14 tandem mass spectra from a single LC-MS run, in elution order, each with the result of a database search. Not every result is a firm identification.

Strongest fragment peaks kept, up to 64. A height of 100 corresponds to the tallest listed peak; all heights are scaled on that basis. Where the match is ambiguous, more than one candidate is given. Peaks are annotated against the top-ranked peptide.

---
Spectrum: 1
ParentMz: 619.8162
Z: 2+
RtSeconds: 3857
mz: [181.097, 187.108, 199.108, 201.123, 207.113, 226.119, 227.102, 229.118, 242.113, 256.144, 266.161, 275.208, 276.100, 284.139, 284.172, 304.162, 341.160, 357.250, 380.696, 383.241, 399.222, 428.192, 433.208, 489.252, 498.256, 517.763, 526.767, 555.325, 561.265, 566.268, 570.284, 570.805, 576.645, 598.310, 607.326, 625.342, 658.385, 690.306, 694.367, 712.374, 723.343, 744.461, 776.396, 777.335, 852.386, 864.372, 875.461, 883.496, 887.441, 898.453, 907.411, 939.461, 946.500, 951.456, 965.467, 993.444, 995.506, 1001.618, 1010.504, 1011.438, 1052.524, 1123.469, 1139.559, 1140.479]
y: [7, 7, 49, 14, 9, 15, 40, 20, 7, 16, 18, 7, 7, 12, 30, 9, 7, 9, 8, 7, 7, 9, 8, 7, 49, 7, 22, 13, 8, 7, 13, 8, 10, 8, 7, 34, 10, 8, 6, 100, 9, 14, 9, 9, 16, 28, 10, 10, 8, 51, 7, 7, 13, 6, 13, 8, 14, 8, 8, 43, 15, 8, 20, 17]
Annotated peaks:
ion	m/z
y2	284.172
y3	383.241
y6	625.342
y7	712.374
y8	898.453
y9	995.506
y9(2+)	498.256
y10	1052.524
y10(2+)	526.767
y11	1139.559
y11(2+)	570.284
b2	187.108
y2-H2O	266.161
y7-H2O	694.367
y9-H2O(2+)	489.252
y10-H2O(2+)	517.763
b3-H2O	226.119
int(SGP)	242.113
int(PW-CO)	256.144
int(PW)	284.139
int(GPW)	341.160
int(SGPW)	428.192
Proposed sequence: VSGPWSGNAVHK
Match confidence: near certain

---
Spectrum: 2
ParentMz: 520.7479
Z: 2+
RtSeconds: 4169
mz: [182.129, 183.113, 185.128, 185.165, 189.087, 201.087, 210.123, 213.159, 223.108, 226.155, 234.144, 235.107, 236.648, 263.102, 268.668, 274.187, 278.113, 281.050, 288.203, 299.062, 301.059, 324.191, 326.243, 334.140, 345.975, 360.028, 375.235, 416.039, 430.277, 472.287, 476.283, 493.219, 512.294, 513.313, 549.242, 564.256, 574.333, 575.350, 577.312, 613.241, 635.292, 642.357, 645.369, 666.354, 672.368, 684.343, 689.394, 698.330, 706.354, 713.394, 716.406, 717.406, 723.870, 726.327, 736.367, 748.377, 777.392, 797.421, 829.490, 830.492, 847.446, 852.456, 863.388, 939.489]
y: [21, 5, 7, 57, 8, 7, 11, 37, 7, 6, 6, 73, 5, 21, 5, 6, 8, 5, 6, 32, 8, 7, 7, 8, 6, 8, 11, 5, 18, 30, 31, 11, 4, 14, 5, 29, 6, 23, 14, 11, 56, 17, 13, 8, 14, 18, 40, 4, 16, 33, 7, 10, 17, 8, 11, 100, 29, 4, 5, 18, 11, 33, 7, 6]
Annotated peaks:
ion	m/z
y2	274.187
y4	430.277
y5	577.312
y6	706.354
y7	777.392
b2	263.102
b3	334.140
y5-CH4SO	513.313
y6-CH4SO	642.357
y7-CH4SO	713.394
a2	235.107
Proposed sequence: DFAEM[+15.9949]GVVR via the M+1 peak
Match confidence: likely

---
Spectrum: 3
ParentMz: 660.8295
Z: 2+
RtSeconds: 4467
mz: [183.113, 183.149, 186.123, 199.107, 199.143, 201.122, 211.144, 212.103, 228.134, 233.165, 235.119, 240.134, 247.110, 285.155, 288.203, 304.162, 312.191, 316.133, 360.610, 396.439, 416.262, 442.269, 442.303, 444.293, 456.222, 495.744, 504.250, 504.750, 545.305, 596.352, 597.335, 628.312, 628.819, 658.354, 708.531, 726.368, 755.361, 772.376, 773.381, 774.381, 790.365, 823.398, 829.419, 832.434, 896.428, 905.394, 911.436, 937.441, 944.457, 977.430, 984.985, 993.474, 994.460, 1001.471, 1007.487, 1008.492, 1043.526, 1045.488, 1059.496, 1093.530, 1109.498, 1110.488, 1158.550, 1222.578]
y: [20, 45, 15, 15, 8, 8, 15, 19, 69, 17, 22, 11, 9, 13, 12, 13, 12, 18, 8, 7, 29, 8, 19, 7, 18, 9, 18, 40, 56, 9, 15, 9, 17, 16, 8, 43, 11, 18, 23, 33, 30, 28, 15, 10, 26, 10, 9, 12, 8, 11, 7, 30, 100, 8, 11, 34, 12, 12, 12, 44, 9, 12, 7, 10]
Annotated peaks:
ion	m/z
y4	416.262
y5	545.305
y7	823.398
y8	937.441
y9	994.460
y10	1093.530
b3	228.134
b9	905.394
y9-NH3	977.430
Proposed sequence: GAVVGNYN[+0.9840]EGLAR
Match confidence: near certain

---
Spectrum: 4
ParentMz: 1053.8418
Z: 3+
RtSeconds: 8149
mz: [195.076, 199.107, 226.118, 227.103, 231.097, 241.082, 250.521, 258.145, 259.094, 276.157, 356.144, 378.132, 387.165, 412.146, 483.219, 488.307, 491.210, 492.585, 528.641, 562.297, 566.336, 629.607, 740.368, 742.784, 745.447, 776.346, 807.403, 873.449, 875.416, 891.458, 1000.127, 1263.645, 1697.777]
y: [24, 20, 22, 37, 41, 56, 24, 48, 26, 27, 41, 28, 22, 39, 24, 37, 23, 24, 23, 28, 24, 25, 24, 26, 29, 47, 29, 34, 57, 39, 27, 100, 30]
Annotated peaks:
ion	m/z
y2	276.157
y4	488.307
y7	745.447
y11	1263.645
b2	259.094
y2-H2O	258.145
b2-H2O	241.082
b4-H2O	412.146
b14-NH3(2+)	776.346
a2	231.097
int(EP-CO)	199.107
int(EP)	227.103
int(PEE)	356.144
int(TM[+15.9949]E)	378.132
int(PVEHV)	562.297
Proposed sequence: EENGVTM[+15.9949]EPVEHVTIDVPEEYTGVVIEK via the M+1 peak
Match confidence: toss-up

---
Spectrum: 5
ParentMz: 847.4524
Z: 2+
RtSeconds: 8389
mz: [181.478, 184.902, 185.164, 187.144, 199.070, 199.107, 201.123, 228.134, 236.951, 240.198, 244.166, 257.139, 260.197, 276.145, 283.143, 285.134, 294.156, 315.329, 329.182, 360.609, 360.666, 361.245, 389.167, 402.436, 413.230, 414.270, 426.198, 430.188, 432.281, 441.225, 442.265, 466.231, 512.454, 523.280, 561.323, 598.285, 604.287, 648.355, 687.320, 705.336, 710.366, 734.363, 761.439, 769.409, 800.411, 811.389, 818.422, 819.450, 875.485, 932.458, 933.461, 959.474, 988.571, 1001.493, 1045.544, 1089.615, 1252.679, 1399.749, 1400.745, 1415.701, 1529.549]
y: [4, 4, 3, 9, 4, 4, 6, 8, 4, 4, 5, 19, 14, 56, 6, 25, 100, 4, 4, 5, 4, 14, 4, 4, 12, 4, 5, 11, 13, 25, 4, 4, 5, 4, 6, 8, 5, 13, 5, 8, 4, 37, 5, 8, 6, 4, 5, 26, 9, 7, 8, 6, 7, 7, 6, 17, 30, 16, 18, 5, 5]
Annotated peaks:
ion	m/z
y2	260.197
y3	361.245
y4	432.281
y5	561.323
y6	648.355
y7	761.439
y8	875.485
y9	988.571
y10	1089.615
y11	1252.679
y12	1399.749
b3	294.156
b4	441.225
b5	604.287
b6	705.336
b7	818.422
b8	932.458
b9	1045.544
b9(2+)	523.280
y4-H2O	414.270
b3-H2O	276.145
b6-H2O	687.320
b7-H2O	800.411
b13-H2O	1415.701
a4	413.230
int(LS)	201.123
int(LN)	228.134
int(HF-CO)	257.139
int(HF)	285.134
int(TLN)	329.182
int(SEAT)	389.167
int(TLNL)	442.265
b8+i	933.461
y12+i	1400.745
Proposed sequence: GVHFYTLNLSEATLK via the M+1 peak
Match confidence: near certain

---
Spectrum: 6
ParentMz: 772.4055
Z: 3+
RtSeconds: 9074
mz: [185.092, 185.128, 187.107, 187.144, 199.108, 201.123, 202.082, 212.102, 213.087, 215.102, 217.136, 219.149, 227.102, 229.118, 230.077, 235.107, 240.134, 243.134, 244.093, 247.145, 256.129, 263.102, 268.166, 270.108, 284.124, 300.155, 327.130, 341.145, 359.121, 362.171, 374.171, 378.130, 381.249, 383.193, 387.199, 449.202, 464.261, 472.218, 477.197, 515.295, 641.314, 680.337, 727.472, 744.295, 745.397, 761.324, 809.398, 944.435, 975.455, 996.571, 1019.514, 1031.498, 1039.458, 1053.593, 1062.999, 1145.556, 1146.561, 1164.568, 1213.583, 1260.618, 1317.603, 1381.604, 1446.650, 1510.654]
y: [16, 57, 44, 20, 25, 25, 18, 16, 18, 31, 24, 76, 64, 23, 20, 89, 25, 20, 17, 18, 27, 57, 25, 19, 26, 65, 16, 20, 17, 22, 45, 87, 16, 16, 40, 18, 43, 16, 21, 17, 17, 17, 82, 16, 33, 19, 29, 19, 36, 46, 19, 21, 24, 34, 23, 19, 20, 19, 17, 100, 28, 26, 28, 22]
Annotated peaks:
ion	m/z
y7	727.472
y10	996.571
y11	1053.593
b7-H2O	744.295
Proposed sequence: M[+15.9949]N[+0.9840]NQGSIISVSLGPGDPGLITVK via the M+1 peak
Match confidence: long shot
Next best: M[+15.9949]NN[+0.9840]QGSIISVSLGPGDPGLITVK via the M+1 peak (long shot); M[+15.9949]NNQGSIISVSLGPGDPGLITVK via the M+2 peak (long shot); M[+15.9949]NNQ[+0.9840]GSIISVSLGPGDPGLITVK via the M+1 peak (long shot)
The 1 Da shift has two readings: isotope or deamidation.

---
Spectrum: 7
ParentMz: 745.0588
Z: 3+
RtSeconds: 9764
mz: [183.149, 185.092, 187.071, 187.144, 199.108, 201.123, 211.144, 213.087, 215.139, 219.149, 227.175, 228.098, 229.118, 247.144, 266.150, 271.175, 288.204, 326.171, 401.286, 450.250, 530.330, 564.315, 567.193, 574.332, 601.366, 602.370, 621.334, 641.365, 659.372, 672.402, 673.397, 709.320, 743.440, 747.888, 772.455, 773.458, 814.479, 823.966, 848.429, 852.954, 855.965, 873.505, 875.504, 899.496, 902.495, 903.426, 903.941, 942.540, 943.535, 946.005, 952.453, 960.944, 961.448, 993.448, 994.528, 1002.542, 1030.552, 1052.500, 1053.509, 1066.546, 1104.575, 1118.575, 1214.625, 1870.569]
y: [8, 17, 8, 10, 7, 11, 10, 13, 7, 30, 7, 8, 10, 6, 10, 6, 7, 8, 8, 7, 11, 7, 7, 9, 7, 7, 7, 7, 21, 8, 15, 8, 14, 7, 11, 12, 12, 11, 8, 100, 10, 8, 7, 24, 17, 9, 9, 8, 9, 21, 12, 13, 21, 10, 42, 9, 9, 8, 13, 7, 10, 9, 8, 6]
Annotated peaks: no assignments
Proposed sequence: not identified

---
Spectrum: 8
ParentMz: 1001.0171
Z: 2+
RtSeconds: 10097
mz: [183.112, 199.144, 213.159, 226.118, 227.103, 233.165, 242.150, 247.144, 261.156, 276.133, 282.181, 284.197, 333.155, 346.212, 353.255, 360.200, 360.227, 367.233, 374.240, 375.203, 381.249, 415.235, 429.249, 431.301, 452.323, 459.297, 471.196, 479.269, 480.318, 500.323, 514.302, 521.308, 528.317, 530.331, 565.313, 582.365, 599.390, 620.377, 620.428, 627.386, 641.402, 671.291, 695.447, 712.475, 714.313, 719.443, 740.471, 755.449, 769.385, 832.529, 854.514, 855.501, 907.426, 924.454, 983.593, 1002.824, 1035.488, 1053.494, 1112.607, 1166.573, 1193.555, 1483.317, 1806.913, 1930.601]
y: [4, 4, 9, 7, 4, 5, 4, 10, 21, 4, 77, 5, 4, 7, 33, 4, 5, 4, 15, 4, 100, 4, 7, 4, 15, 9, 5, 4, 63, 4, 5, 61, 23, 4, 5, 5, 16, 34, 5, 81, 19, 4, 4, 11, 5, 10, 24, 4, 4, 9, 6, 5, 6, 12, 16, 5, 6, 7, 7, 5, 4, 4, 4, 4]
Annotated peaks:
ion	m/z
y4	471.196
y6	714.313
y8	924.454
y9	1053.494
y10	1166.573
b3	276.133
y8-NH3	907.426
y9-H2O	1035.488
Proposed sequence: AFGFGLLQIEPLKDNSNH via the M+1 peak
Match confidence: likely

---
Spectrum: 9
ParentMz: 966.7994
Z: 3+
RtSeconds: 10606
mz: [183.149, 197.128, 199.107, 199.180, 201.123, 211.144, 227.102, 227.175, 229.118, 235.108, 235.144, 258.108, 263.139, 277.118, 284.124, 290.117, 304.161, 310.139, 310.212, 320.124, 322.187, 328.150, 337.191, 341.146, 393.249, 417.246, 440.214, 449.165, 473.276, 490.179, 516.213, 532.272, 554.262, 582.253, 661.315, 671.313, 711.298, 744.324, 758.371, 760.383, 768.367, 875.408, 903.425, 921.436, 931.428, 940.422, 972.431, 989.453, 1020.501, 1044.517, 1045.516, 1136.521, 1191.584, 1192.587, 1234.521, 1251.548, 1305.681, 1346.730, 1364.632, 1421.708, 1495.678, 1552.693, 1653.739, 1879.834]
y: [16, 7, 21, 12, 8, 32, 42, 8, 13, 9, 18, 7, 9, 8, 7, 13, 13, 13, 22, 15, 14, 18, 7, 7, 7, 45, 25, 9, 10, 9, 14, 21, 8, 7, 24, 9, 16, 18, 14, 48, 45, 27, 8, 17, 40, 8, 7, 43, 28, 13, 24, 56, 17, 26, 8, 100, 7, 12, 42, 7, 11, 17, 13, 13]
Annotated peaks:
ion	m/z
y2	322.187
y5	671.313
y6	768.367
y7	931.428
y8	1044.517
b2	227.175
b11	1191.584
a2	199.180
y8+i	1045.516
b11+i	1192.587
Proposed sequence: LIESGFTQEVSSEADIFIYPGYEFR via the M+1 peak
Match confidence: very likely
Next best: LIESGFTQ[+0.9840]EVSSEADIFIYPGYEFR (long shot)
The 1 Da shift has two readings: isotope or deamidation.

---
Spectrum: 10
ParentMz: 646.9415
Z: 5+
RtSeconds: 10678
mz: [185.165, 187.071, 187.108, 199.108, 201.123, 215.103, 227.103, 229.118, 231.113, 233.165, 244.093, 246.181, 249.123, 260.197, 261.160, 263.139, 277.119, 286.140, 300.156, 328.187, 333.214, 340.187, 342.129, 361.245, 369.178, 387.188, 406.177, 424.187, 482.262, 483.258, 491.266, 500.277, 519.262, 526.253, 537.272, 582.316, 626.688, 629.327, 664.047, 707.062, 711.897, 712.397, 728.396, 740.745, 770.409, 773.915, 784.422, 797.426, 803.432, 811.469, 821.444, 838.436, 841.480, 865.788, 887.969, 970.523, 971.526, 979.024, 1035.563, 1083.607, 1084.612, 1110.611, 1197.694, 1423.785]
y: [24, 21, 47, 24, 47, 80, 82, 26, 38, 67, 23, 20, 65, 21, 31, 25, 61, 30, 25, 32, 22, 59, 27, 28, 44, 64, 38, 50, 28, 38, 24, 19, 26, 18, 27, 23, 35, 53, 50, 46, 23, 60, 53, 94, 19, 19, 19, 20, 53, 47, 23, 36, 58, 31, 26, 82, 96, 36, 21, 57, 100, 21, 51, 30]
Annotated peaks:
ion	m/z
y2	246.181
y3	333.214
y7	811.469
y9	1035.563
y10(2+)	582.316
y17(3+)	664.047
y18(3+)	707.062
y19(2+)	1110.611
y19(3+)	740.745
y20(3+)	784.422
y21(3+)	803.432
b2	277.119
b3	424.187
b4	537.272
b3-H2O	406.177
b4-H2O	519.262
a2	249.123
int(DAG)	244.093
int(VDA)	286.140
int(IVD)	328.187
Proposed sequence: EFFIVDAGMTELIRPALYQSHHEVLSVK via the M+1 peak
Match confidence: very likely

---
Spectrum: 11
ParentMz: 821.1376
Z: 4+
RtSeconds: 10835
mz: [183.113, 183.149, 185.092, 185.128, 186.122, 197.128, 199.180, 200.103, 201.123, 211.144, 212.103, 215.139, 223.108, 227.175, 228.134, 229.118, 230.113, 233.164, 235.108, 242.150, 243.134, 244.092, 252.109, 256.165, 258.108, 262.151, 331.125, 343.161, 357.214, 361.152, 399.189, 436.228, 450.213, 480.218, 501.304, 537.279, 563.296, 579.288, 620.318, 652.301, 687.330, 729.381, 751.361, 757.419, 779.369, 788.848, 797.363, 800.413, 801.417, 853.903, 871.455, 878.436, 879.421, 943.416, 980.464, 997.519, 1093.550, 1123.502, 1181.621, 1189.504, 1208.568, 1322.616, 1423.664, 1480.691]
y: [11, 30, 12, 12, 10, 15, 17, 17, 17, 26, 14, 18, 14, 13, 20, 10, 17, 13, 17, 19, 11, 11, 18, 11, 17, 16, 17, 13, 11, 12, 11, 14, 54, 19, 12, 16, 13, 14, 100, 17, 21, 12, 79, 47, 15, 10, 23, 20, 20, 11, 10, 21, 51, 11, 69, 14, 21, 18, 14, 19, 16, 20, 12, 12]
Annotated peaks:
ion	m/z
y2	262.151
y4	450.213
y5	563.296
y6	620.318
y7	751.361
y8	879.421
y9	980.464
y10	1093.550
y11	1208.568
y12	1322.616
y13	1423.664
y14	1480.691
b3	256.165
b4	357.214
b7	687.330
b8	800.413
b9	871.455
int(AI)	185.128
int(IT-H2O)	197.128
int(AQ)	200.103
int(DL-CO)	201.123
int(TQ-H2O)	212.103
int(IT)	215.139
int(GLG)	228.134
int(DL)	229.118
int(TQ)	230.113
int(FS)	235.108
int(QI)	242.150
int(DQ)	244.092
int(AAD)	258.108
int(SDQ)	331.125
int(NDL)	343.161
int(TQM)	361.152
b8+i	801.417
Proposed sequence: AAITSDQIAQAADFFSYGTNDLTQMGLGMSR via the M+1 peak
Match confidence: near certain

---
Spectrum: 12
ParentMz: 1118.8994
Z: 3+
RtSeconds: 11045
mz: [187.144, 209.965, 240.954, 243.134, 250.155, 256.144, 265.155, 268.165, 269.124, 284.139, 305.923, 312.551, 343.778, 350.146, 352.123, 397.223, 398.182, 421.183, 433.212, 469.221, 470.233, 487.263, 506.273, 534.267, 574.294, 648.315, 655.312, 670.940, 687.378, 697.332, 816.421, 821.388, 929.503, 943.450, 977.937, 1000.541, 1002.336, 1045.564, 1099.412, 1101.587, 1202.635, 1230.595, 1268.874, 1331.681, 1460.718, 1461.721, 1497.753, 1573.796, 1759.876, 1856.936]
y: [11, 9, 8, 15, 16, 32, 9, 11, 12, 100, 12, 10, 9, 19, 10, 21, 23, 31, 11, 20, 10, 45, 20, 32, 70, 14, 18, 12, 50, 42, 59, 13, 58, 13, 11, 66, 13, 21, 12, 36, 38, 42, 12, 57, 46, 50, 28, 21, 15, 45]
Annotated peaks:
ion	m/z
y4	487.263
y5	574.294
y6	687.378
y7	816.421
y8	929.503
y9	1000.541
y10	1101.587
y11	1202.635
y12	1331.681
y13	1460.718
y14	1573.796
y15	1759.876
y16	1856.936
b3	268.165
b14	1497.753
y4-NH3	470.233
b3-H2O	250.155
b6-NH3	648.315
int(IE)	243.134
int(PW-CO)	256.144
int(PW)	284.139
int(DPH)	350.146
int(LPW)	397.223
int(PWN)	398.182
int(PHDA)	421.183
int(PWNA)	469.221
int(PHDAL)	534.267
int(PWIEE)	655.312
int(PWNALD)	697.332
y13+i	1461.721
Proposed sequence: GPLPWNALDPHDALPWIEETTALELSPSQR via the M+1 peak
Match confidence: very likely

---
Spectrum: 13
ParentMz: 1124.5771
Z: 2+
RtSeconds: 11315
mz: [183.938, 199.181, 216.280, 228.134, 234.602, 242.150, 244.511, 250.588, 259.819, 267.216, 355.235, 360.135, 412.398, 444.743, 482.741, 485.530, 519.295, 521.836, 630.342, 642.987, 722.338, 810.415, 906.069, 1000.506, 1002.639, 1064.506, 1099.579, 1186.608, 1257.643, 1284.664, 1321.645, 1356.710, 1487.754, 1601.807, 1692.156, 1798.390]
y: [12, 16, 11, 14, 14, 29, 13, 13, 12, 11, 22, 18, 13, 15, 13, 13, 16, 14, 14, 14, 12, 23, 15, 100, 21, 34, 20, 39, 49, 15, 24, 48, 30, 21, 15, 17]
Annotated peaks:
ion	m/z
y9	1064.506
y12	1321.645
b3	242.150
b4	355.235
y9-CH4SO	1000.506
y10-CH4SO	1099.579
y11-CH4SO	1186.608
y12-CH4SO	1257.643
y13-CH4SO	1356.710
y14-CH4SO	1487.754
b8-NH3	810.415
Proposed sequence: LAGLLNNMVASVPMVM[+15.9949]NAVMR via the M+1 peak
Match confidence: long shot
Next best: LAGLLNNMVASVPM[+15.9949]VMNAVMR via the M+1 peak (long shot); LAGLLNNMVASVPMVMNAVM[+15.9949]R via the M+1 peak (long shot)
The site of the modification is ambiguous.

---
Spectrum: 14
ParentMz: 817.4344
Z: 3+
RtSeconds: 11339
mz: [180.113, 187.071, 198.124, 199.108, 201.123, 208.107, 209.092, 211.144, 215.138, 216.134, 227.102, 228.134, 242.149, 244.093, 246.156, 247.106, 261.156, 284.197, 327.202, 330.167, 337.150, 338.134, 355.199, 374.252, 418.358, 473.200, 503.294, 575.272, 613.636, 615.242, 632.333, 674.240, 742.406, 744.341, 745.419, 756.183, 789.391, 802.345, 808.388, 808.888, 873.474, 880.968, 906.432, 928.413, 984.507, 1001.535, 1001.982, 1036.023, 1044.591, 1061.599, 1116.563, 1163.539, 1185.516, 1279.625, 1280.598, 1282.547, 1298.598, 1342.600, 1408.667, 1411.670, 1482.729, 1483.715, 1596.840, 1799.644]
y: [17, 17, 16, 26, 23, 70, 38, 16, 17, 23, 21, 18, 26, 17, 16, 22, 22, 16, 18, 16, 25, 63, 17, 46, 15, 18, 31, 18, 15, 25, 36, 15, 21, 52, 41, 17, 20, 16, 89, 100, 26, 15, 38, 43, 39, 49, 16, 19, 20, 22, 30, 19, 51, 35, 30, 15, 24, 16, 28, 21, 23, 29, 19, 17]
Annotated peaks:
ion	m/z
y2	261.156
y5	575.272
y8	906.432
y11	1185.516
y12	1298.598
y13	1411.670
y14	1482.729
b2	216.134
b8	742.406
y12-H2O	1280.598
y15-H2O(2+)	789.391
b2-H2O	198.124
b2-NH3	199.108
Proposed sequence: SKGEAVAVIIALIGAEPAYDAQNK + a sodium ion in place of a proton (+21.982 Da) (site open)
Match confidence: toss-up

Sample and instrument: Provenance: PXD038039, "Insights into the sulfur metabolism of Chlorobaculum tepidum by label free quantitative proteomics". Sample: Chlorobaculum tepidum TLS. Experimental condition: material: whole cell lysate; time: 20 hours post incubation. The peptides result from digestion with trypsin. Tandem mass spectra were obtained by HCD.